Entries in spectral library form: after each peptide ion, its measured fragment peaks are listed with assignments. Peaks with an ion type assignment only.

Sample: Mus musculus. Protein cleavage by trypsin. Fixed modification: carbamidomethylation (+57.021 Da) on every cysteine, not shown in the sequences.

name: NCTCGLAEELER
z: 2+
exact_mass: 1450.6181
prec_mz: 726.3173
data:
- mz: 275.074
  intensity: 16
  assignment: "b2"
- mz: 331.141
  intensity: 14
  assignment: "internal-CGL"
- mz: 376.125
  intensity: 13
  assignment: "b3"
- mz: 417.247
  intensity: 14
  assignment: "y3"
- mz: 546.285
  intensity: 18
  assignment: "y4"
- mz: 675.328
  intensity: 55
  assignment: "y5"
- mz: 706.255
  intensity: 30
  assignment: "b6"
- mz: 717.309
  intensity: 13
  assignment: "precursor-18^2"
- mz: 746.364
  intensity: 100
  assignment: "y6"
- mz: 859.445
  intensity: 16
  assignment: "y7"
- mz: 860.453
  intensity: 17
  assignment: "y7 isotope"
- mz: 916.469
  intensity: 83
  assignment: "y8"
- mz: 1076.486
  intensity: 40
  assignment: "y9"
- mz: 1177.544
  intensity: 24
  assignment: "y10"
Certainty: 0.99